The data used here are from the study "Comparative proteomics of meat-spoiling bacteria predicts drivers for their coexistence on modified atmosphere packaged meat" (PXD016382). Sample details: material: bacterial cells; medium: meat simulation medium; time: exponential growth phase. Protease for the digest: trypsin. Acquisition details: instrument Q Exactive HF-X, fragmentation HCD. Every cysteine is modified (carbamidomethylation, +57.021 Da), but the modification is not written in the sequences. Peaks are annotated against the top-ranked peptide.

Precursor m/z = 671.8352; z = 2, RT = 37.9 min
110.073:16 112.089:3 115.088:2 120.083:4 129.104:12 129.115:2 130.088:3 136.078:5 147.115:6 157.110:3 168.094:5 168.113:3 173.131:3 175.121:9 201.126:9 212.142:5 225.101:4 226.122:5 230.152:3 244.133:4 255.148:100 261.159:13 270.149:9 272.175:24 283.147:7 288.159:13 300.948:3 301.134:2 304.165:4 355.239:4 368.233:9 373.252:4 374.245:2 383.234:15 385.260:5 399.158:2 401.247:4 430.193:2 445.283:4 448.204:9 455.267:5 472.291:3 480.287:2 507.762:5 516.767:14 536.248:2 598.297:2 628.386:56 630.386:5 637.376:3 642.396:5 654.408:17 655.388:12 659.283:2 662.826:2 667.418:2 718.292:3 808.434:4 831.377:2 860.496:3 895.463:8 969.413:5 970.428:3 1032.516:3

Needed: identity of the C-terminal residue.
Residue: lysine (K).

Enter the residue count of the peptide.
Number of residues: 11.

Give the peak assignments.
110.073 H immonium
120.083 F immonium
129.104 y1-18
130.088 y1-17
136.078 Y immonium
147.115 y1
244.133 y2-17
261.159 y2
283.147 a2
374.245 y3
430.193 b3-18
445.283 y4
448.204 b3
507.762 y9-18^2+
516.767 y9^2+
598.297 y10^2+
662.826 parent-18^2+
808.434 y7
895.463 y8
969.413 b8
1032.516 y9

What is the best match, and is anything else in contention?
FYHSTFDAINK [firm]

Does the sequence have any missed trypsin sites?
No missed sites.

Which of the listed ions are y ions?
y1, y2, y3, y4, y7, y8, y9 and y10.